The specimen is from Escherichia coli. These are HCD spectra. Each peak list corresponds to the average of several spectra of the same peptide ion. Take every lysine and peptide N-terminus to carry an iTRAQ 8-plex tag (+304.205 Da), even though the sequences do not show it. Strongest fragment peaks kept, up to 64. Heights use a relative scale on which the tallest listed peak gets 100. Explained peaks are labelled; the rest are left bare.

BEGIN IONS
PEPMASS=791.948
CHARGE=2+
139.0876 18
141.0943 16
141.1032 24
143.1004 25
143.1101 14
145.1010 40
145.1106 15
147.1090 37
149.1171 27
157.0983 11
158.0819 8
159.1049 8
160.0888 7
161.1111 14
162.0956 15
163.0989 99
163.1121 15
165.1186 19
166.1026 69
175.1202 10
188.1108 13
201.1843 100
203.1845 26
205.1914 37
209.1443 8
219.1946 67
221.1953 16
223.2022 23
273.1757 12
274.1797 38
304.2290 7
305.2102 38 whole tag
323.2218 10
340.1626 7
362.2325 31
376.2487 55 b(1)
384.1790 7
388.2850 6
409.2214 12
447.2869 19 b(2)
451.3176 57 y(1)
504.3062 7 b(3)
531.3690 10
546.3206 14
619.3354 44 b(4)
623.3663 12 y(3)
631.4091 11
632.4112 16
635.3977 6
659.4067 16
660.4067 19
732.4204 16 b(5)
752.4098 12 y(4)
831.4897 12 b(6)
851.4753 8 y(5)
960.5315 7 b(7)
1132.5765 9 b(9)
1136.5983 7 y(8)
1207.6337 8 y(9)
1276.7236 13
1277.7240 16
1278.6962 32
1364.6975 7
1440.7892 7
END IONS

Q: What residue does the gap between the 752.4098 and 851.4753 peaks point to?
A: Measured gap 99.0655 versus residue mass 99.0684: a match to valine (V).

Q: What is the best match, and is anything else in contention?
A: AAGDIVEGDK (confidence 99%)

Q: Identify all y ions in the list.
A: y1, y3, y4, y5, y8 and y9.

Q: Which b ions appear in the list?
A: b1, b2, b3, b4, b5, b6, b7 and b9.

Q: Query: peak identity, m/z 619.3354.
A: The signal at m/z 619.3354 is annotated b(4): the first 4 residues (AAGD), charge 1+.